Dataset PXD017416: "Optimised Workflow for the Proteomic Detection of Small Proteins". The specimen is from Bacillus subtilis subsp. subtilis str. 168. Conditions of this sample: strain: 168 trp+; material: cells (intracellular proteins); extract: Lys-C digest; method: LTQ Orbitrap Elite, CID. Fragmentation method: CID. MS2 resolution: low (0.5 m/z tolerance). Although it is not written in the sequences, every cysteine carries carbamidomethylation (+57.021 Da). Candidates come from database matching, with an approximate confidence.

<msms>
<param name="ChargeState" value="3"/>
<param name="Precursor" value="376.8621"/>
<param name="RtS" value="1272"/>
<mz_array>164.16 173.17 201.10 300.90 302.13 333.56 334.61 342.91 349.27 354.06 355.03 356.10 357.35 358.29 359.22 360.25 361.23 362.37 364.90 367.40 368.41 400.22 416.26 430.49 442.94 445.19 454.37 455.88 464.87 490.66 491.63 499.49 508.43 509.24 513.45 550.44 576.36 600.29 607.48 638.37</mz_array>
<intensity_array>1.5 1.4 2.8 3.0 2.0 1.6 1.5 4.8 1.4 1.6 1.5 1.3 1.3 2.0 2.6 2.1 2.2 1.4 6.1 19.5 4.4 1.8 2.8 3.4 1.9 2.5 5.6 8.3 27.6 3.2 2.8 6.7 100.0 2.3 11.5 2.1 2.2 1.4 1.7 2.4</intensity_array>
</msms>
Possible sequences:
1) IMLSNGPGDPK	high, 98%
Molecular formula: C48H81N13O16S | Calculated monoisotopic mass: 1127.5645 Da | Mass error: -0.0 ppm | Explained intensity: 49% | Bonds covered: 6 of 10 | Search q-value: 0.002 | Organism: Bacillus subtilis | Measured neutral mass: 1127.564 Da | Termini: one end was not made by the enzyme
Fragment assignments: y7++ (342.91); b3+ (358.29); y3+ (359.22); y4+ (416.26); b4+ (445.19); y10++ (508.43); y5+ (513.45)